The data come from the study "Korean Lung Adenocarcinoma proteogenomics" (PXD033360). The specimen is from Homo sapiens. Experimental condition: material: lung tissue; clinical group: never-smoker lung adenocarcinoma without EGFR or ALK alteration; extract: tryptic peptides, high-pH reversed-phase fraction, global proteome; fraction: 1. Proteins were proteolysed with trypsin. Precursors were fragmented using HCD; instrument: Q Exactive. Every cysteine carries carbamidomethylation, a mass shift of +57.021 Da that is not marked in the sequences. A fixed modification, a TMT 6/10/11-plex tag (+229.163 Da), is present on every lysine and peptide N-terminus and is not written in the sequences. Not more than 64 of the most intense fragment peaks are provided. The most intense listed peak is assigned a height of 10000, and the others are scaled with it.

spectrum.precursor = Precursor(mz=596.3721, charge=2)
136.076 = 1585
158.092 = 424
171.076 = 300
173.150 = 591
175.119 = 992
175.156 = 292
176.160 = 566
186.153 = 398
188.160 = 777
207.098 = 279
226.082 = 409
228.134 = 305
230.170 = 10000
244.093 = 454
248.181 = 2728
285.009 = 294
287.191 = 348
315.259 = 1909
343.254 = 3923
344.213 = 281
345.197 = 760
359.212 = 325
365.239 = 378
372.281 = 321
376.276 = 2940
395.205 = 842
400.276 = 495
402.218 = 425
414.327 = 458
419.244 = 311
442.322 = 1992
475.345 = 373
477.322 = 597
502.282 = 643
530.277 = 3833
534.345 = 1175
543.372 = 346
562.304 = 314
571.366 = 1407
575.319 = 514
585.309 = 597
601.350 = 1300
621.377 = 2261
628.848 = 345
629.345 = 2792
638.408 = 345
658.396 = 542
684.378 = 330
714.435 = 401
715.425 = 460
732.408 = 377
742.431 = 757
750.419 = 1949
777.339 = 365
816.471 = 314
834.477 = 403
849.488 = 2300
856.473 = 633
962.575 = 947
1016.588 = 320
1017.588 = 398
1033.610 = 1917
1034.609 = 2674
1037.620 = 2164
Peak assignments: y1 +K 376.276; y2 +T 477.322; y3 +G 534.345; y4 +S 621.377; y5 +E 750.419; y6 +V 849.488; b1 +L 343.254; b2 +V 442.322; b3 +E 571.366; b4 +S 658.396; b5 +G 715.425; b6 +T 816.471; y5-H2O 732.408; a1 315.259; a2 414.327; a3 543.372; cleaved tag 230.170
Likeliest peptide: LVESGTK
Confidence in the match: high, 99%
Elemental formula: C47[13C]8H96N10[15N]2O16
Protein match: Engulfment and cell motility protein 2 (ELMO2, Q96JJ3)
Taxon: Homo sapiens
Precursor neutral mass: 1190.730 Da
Order not shown by the fragments: none